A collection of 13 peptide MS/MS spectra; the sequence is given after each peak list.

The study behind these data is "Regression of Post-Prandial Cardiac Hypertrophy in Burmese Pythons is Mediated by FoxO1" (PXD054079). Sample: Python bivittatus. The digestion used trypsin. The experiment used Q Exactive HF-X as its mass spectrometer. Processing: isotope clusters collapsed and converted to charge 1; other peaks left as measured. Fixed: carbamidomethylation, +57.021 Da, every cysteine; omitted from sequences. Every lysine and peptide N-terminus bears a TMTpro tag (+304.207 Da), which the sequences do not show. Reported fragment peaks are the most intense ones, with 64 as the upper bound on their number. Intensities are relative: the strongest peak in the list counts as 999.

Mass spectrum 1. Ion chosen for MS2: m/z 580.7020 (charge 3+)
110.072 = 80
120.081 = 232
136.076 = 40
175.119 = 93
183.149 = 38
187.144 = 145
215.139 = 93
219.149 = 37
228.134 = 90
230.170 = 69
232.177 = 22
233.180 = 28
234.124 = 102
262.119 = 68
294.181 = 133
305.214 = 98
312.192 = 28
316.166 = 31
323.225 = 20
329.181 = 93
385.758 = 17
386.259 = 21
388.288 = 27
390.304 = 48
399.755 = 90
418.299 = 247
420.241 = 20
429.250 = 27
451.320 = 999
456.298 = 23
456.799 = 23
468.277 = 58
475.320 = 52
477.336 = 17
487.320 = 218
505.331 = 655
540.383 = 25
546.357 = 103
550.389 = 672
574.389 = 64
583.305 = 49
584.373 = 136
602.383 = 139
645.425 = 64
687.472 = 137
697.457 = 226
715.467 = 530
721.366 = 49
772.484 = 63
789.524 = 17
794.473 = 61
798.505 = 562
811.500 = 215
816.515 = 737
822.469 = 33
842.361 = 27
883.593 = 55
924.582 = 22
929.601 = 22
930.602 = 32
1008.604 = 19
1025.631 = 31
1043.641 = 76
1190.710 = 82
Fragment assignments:
451.32 y1+
550.39 y2+
697.46 y3+
811.50 y4+
924.58 y5+
1025.63 y6+
418.30 b1+
505.33 b2+
602.38 b3+
715.47 b4+
816.52 b5+
929.60 b6+
1043.64 b7+
1190.71 b8+
794.47 y4-NH3+
1008.60 y6-NH3+
487.32 b2-H2O+
584.37 b3-H2O+
798.51 b5-H2O+
390.30 a1+
477.34 a2+
574.39 a3+
687.47 a4+
187.14 internal IT-CO
215.14 internal IT
228.13 internal IN
234.12 internal NF-CO
262.12 internal NF
294.18 internal PIT-H2O
312.19 internal PIT
329.18 internal TIN
120.08 imm. F
305.21 cleaved tag
ID: LSPITINFVK (confidence 99%)
Mods: only the fixed ones
Molecular formula: C70[13C]14H140N14[15N]4O20
Calculated mass: 1739.0842 Da
Bond coverage: 9 of 9
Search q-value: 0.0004
Organism: Python bivittatus
Order not shown by the fragments: none

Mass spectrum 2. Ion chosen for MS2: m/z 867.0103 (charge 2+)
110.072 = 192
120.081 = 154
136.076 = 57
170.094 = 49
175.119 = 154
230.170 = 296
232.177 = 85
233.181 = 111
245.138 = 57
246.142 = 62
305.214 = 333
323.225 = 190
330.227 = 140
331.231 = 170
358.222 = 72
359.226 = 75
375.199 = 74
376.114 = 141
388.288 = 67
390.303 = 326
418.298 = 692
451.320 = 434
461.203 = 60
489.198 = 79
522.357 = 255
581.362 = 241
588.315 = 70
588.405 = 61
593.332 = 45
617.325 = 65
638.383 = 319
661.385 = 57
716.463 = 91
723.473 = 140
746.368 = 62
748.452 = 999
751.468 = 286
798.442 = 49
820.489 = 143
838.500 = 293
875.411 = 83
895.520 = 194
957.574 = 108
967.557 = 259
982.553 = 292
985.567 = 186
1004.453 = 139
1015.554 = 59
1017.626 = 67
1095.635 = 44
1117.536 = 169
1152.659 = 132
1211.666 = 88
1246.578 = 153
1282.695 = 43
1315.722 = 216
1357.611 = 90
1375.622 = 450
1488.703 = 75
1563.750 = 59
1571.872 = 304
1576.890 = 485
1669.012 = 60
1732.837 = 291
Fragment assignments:
451.32 y1+
522.36 y2+
748.45 y4+
895.52 y5+
982.55 y6+
1095.64 y7+
1152.66 y8+
1315.72 y9+
418.30 b1+
581.36 b2+
638.38 b3+
751.47 b4+
838.50 b5+
985.57 b6+
1211.67 b8+
1282.70 b9+
820.49 b5-H2O+
967.56 b6-H2O+
390.30 a1+
723.47 a4+
957.57 a6+
461.20 internal SFPE
120.08 imm. F
136.08 imm. Y
305.21 cleaved tag
ID: IYGISFPEAK (confidence 99%)
Mods: only the fixed ones
Molecular formula: C70[13C]14H131N13[15N]4O21
Calculated mass: 1732.0057 Da
Bond coverage: 8 of 9
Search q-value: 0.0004
Organism: Python bivittatus
Order not shown by the fragments: P7-E8

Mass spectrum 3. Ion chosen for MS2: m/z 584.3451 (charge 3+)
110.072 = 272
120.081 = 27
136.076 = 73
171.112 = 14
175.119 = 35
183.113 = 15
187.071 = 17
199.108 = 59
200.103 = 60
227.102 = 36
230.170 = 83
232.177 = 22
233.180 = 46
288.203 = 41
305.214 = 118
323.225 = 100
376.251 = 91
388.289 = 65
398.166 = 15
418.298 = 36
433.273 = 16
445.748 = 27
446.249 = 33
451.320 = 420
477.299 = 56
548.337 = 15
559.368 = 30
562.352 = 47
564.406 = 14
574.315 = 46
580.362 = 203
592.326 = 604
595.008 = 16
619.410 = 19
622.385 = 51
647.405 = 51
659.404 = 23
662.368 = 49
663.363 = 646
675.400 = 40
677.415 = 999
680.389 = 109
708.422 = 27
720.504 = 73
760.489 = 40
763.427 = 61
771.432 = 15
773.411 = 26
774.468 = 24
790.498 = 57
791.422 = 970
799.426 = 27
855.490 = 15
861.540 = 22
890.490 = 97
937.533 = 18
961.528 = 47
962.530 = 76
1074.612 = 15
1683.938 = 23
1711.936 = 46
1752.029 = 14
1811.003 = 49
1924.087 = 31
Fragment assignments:
451.32 y1+
580.36 y2+
677.42 y3+
790.50 y4+
861.54 y5+
376.25 b1+
477.30 b2+
592.33 b3+
663.36 b4+
791.42 b5+
890.49 b6+
961.53 b7+
1074.61 b8+
562.35 y2-H2O+
659.40 y3-H2O+
574.32 b3-H2O+
773.41 b5-H2O+
763.43 a5+
171.11 internal VA
187.07 internal DA
199.11 internal PE-CO
200.10 internal AQ
227.10 internal PE
305.21 cleaved tag
ID: ATDAQVALPEK (confidence 99%)
Mods: only the fixed ones
Molecular formula: C65[13C]14H133N15[15N]4O24
Calculated mass: 1750.0122 Da
Bond coverage: 10 of 10
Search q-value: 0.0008
Organism: Python bivittatus
Order not shown by the fragments: none

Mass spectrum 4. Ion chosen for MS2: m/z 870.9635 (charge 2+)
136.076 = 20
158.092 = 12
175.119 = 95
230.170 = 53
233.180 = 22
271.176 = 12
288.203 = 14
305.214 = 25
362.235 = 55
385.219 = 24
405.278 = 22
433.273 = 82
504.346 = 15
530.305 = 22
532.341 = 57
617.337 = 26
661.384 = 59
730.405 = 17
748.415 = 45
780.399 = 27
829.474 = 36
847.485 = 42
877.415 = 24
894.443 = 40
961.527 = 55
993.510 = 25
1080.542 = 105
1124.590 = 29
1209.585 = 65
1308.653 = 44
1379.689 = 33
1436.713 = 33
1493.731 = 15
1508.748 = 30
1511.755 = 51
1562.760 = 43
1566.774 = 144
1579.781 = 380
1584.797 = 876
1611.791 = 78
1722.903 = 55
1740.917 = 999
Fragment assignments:
175.12 y1+
288.20 y2+
530.31 y5+
617.34 y6+
780.40 y7+
894.44 y8+
993.51 y9+
1080.54 y10+
1209.59 y11+
1308.65 y12+
1379.69 y13+
362.24 b1+
433.27 b2+
532.34 b3+
661.38 b4+
748.42 b5+
847.49 b6+
961.53 b7+
1124.59 b8+
158.09 y1-NH3+
271.18 y2-NH3+
385.22 y3-NH3+
877.42 y8-NH3+
730.41 b5-H2O+
829.47 b6-H2O+
405.28 a2+
504.35 a3+
1740.92 parent+
136.08 imm. Y
305.21 cleaved tag
ID: GAVESVNYSGANLR (confidence 99%)
Mods: only the fixed ones
Molecular formula: C68[13C]7H122N20[15N]2O25
Calculated mass: 1739.9127 Da
Bond coverage: 11 of 13
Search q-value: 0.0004
Organism: Python bivittatus
Order not shown by the fragments: G10-N12

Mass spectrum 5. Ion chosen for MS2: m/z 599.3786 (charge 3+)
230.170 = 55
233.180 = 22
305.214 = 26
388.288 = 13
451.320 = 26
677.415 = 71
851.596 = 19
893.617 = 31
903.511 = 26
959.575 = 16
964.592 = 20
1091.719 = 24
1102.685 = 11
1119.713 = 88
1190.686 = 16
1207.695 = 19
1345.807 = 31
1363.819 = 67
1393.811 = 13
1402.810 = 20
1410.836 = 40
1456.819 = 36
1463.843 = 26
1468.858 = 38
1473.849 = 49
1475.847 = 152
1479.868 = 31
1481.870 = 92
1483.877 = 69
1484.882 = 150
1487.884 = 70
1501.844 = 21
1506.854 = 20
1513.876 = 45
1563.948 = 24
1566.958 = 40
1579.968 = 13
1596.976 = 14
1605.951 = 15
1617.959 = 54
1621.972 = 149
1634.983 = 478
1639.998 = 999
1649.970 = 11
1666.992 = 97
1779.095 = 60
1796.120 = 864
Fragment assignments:
451.32 y1+
677.42 y3+
903.51 y5+
893.62 b2+
1119.71 b4+
1345.81 b6+
1102.69 b4-NH3+
1091.72 a4+
1796.12 parent+
305.21 cleaved tag
ID: KRPEPEK (confidence 85%)
Mods: only the fixed ones
Molecular formula: C62[13C]21H141N15[15N]6O21
Calculated mass: 1795.1138 Da
Bond coverage: 3 of 6
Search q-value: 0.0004
Organism: Python bivittatus
Order not shown by the fragments: K1-R2, P3-E4, P5-E6

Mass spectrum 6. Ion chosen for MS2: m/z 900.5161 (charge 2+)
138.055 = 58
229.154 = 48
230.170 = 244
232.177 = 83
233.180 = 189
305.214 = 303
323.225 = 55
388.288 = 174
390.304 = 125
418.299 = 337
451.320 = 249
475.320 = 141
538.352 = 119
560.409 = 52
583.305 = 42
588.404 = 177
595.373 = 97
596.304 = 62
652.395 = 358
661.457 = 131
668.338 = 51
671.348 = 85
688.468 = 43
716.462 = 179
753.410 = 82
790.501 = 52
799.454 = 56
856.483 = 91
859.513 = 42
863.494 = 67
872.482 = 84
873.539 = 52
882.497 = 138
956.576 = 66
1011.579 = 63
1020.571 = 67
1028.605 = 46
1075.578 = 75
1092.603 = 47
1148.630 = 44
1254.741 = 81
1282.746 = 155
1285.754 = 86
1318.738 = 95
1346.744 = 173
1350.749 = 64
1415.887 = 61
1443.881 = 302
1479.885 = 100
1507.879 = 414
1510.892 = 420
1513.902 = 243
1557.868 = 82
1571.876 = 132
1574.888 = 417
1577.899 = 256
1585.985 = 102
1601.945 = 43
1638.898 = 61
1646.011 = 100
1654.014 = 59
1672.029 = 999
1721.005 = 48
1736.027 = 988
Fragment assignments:
229.15 y2+
661.46 y3+
790.50 y4+
418.30 b1+
475.32 b2+
588.40 b3+
716.46 b4+
863.49 b5+
1571.88 b8+
873.54 y5-CH4SO+
1020.57 y6-CH4SO+
1148.63 y7-CH4SO+
1318.74 y9-CH4SO+
1075.58 b7-CH4SO+
1507.88 b8-CH4SO+
390.30 a1+
560.41 a3+
688.47 a4+
305.21 cleaved tag
ID: LGLQM(+15.99)M(+15.99)EKPL (confidence 90%)
Mods: oxidation on M5 and oxidation on M6
Molecular formula: C67[13C]14H140N14[15N]4O22S2
Calculated mass: 1799.0182 Da
Bond coverage: 8 of 9
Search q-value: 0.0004
Organism: Python bivittatus
Order not shown by the fragments: P9-L10

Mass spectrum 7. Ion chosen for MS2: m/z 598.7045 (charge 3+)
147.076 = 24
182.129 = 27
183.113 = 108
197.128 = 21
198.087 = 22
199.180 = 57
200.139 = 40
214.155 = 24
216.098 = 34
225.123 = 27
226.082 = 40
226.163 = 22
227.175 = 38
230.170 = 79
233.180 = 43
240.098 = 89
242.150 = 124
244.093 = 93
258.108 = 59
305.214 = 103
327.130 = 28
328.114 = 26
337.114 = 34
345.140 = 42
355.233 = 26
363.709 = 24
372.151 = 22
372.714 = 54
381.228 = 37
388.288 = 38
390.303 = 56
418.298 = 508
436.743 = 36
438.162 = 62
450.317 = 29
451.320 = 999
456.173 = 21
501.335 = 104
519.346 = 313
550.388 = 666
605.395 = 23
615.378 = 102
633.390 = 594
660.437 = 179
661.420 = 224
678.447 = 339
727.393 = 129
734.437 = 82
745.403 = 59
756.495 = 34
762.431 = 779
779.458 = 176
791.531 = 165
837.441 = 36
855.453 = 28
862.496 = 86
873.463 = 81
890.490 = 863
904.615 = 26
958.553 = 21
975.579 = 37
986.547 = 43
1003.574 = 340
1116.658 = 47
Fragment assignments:
451.32 y1+
226.16 y1++
550.39 y2+
678.45 y3+
791.53 y4+
904.62 y5+
418.30 b1+
519.35 b2+
633.39 b3+
762.43 b4+
890.49 b5+
1003.57 b6+
1116.66 b7+
660.44 y3-H2O+
661.42 y3-NH3+
501.34 b2-H2O+
615.38 b3-H2O+
745.40 b4-NH3+
873.46 b5-NH3+
986.55 b6-NH3+
390.30 a1+
605.40 a3+
734.44 a4+
862.50 a5+
975.58 a6+
198.09 internal TN-H2O
199.18 internal LL-CO
214.16 internal QL-CO
216.10 internal TN
226.08 internal NE-H2O
227.18 internal LL
240.10 internal EQ-H2O
242.15 internal QL
244.09 internal NE
258.11 internal EQ
327.13 internal TNE-H2O
345.14 internal TNE
355.23 internal QLL
372.15 internal NEQ
305.21 cleaved tag
ID: LTNEQLLQVK (confidence 99%)
Mods: only the fixed ones
Molecular formula: C68[13C]14H142N16[15N]4O23
Calculated mass: 1793.0908 Da
Bond coverage: 9 of 9
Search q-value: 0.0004
Organism: Python bivittatus
Order not shown by the fragments: none

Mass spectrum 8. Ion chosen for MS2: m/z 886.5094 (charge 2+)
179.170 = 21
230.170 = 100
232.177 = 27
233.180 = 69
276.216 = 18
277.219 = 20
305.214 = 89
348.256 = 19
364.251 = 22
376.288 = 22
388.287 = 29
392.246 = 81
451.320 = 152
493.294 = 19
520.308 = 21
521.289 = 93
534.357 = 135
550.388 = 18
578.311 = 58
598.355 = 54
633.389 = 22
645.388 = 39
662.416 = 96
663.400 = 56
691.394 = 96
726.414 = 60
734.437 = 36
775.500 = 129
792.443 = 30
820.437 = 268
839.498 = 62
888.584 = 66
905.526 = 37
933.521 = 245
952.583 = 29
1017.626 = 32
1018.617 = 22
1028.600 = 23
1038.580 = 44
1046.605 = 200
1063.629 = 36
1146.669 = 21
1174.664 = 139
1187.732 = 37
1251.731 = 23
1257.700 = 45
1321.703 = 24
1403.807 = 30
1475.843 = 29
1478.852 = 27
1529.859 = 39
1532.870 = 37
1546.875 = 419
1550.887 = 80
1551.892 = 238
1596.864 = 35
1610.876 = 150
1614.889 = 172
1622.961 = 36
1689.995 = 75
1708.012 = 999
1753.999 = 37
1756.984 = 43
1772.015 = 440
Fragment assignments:
451.32 y1+
598.36 y2+
726.41 y3+
839.50 y4+
952.58 y5+
1251.73 y8+
392.25 b1+
521.29 b2+
578.31 b3+
691.39 b4+
820.44 b5+
933.52 b6+
1046.61 b7+
1174.66 b8+
1321.70 b9+
534.36 y2-CH4SO+
662.42 y3-CH4SO+
775.50 y4-CH4SO+
888.58 y5-CH4SO+
1017.63 y6-CH4SO+
1187.73 y8-CH4SO+
1028.60 b7-H2O+
1257.70 b9-CH4SO+
364.25 a1+
493.29 a2+
663.40 a4+
792.44 a5+
905.53 a6+
1018.62 a7+
1146.67 a8+
1772.02 parent+
305.21 cleaved tag
ID: SEGLEILQM(+15.99)K (confidence 99%)
Mods: oxidation on M9
Molecular formula: C65[13C]14H136N14[15N]4O24S
Calculated mass: 1771.0047 Da
Bond coverage: 9 of 9
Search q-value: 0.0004
Organism: Python bivittatus
Order not shown by the fragments: none

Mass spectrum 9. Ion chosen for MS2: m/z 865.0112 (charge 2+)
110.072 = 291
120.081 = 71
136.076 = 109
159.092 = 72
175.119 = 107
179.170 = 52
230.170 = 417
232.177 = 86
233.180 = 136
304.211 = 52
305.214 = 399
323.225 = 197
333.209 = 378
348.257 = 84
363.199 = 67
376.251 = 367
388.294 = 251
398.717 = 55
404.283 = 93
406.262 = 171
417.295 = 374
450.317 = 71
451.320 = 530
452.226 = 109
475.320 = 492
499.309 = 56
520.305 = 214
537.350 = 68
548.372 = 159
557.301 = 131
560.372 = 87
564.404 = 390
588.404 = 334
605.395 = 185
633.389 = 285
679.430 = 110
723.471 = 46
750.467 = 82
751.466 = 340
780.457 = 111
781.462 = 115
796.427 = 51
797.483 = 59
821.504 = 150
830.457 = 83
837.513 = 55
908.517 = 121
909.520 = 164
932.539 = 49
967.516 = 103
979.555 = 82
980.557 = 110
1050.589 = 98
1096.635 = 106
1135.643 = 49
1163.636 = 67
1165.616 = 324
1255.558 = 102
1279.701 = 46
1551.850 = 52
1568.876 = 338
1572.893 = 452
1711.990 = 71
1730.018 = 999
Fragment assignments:
451.32 y1+
564.40 y2+
679.43 y3+
750.47 y4+
821.50 y5+
1096.64 y7+
406.26 b1+
520.31 b2+
633.39 b3+
780.46 b4+
908.52 b5+
979.56 b6+
1050.59 b7+
1165.62 b8+
932.54 y6-NH3+
605.40 a3+
120.08 imm. F
305.21 cleaved tag
ID: TNIFQAADLK (confidence 99%)
Mods: only the fixed ones
Molecular formula: C66[13C]14H131N15[15N]4O22
Calculated mass: 1728.0067 Da
Bond coverage: 9 of 9
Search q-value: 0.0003
Organism: Python bivittatus
Order not shown by the fragments: none

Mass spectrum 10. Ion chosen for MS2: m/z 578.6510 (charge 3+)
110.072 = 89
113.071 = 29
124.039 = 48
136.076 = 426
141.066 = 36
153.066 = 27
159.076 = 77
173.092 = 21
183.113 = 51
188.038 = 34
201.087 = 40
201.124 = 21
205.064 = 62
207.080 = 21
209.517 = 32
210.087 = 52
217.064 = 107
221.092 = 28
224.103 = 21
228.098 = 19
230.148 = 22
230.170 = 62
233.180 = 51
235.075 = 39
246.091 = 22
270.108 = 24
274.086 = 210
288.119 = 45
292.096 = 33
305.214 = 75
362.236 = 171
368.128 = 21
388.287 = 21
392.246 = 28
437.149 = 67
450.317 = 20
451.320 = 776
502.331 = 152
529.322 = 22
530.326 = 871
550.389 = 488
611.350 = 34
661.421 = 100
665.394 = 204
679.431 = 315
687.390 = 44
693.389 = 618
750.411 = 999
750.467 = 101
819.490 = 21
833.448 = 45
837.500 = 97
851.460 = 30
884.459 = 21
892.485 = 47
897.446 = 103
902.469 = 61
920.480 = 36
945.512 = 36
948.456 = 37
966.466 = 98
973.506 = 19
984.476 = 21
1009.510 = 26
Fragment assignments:
451.32 y1+
550.39 y2+
679.43 y3+
750.47 y4+
837.50 y5+
362.24 b1+
530.33 b3+
693.39 b4+
750.41 b5+
897.45 b6+
984.48 b7+
661.42 y3-H2O+
819.49 y5-H2O+
833.45 b6-CH4SO+
920.48 b7-CH4SO+
966.47 b7-H2O+
502.33 a3+
665.39 a4+
141.07 internal SA-H2O
159.08 internal SA
173.09 internal AE-CO
201.09 internal AE
205.06 internal GM(+15.99)
207.08 internal M(+15.99)S-CO
217.06 internal M(+15.99)S-H2O
221.09 internal YG
235.08 internal M(+15.99)S
270.11 internal SAE-H2O
274.09 internal GM(+15.99)S-H2O
288.12 internal SAE
292.10 internal GM(+15.99)S
368.13 internal YGM(+15.99)
136.08 imm. Y
305.21 cleaved tag
ID: GPAYGM(+15.99)SAEVK (confidence 99%)
Mods: oxidation on M6
Molecular formula: C64[13C]14H126N14[15N]4O23S
Calculated mass: 1732.9315 Da
Bond coverage: 9 of 10
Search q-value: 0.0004
Organism: Python bivittatus
Order not shown by the fragments: P2-A3

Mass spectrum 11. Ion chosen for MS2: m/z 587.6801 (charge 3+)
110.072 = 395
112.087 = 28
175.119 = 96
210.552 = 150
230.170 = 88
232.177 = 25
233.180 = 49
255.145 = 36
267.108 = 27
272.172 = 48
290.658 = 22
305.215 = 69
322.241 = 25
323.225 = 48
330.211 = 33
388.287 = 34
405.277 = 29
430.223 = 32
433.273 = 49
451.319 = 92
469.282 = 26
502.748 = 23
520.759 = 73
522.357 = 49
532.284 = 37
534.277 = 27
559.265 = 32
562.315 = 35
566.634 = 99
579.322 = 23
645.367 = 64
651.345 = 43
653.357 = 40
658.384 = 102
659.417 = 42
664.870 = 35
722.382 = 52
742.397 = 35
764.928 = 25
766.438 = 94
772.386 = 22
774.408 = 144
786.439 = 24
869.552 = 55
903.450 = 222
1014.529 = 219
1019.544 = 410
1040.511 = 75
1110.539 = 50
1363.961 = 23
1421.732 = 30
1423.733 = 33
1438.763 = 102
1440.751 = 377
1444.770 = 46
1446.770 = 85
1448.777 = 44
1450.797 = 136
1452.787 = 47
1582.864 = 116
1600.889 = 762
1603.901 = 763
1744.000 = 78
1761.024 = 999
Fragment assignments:
451.32 y1+
522.36 y2+
659.42 y3+
330.21 y3++
869.55 y5+
433.27 b1+
562.32 b2+
405.28 a1+
1761.02 parent+
110.07 imm. H
112.09 imm. R-NH3
305.22 cleaved tag
ID: QESSRPLHAK (confidence 90%)
Mods: only the fixed ones
Molecular formula: C64[13C]14H131N19[15N]4O22
Calculated mass: 1760.0190 Da
Bond coverage: 6 of 9
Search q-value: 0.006
Organism: Python bivittatus
Order not shown by the fragments: S3-R5, P6-L7

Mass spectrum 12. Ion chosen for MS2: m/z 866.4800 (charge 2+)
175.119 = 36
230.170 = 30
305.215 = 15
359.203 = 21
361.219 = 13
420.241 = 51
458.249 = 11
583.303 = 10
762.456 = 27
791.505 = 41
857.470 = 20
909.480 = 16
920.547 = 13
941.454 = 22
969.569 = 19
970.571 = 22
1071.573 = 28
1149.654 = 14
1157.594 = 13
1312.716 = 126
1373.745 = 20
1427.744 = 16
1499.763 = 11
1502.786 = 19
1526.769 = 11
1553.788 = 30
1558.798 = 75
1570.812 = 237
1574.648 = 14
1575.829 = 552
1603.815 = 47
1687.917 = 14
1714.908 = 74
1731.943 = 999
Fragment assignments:
175.12 y1+
359.20 y3+
791.51 y4+
920.55 y5+
1149.65 y7+
1312.72 y8+
420.24 b1+
583.30 b2+
941.45 b5+
1373.75 b6+
857.47 parent-H2O++
1731.94 parent+
305.22 cleaved tag
ID: DYTQEKPSR (confidence 90%)
Mods: only the fixed ones
Molecular formula: C63[13C]14H124N16[15N]4O24
Calculated mass: 1730.9448 Da
Bond coverage: 6 of 8
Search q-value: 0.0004
Organism: Python bivittatus
Order not shown by the fragments: T3-Q4, P7-S8

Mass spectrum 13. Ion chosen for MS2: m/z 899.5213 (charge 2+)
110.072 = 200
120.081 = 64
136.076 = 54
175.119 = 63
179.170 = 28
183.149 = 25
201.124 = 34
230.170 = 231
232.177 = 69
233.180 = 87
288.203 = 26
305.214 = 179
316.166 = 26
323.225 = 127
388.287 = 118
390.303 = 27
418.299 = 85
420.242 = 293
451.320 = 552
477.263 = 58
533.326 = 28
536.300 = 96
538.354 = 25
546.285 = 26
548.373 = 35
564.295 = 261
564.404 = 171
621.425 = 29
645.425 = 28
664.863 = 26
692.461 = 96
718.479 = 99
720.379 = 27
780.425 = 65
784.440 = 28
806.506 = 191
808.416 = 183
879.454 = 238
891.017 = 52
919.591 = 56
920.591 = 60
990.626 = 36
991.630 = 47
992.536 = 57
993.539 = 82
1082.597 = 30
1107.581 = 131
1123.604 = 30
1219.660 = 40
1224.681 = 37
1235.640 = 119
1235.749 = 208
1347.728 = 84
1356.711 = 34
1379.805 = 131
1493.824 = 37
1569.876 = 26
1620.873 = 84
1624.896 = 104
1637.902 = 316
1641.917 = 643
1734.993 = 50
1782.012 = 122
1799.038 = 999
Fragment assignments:
451.32 y1+
564.40 y2+
692.46 y3+
806.51 y4+
919.59 y5+
990.63 y6+
420.24 b1+
477.26 b2+
564.30 b3+
808.42 b5+
879.45 b6+
992.54 b7+
1347.73 b10+
546.29 b3-H2O+
536.30 a3+
780.43 a5+
316.17 internal PFA
120.08 imm. F
305.21 cleaved tag
920.59 y5+ isotope
ID: DGSPFALNQLK (confidence 99%)
Mods: only the fixed ones
Molecular formula: C69[13C]14H134N16[15N]4O23
Calculated mass: 1797.0282 Da
Bond coverage: 9 of 10
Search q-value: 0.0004
Organism: Python bivittatus
Order not shown by the fragments: P4-F5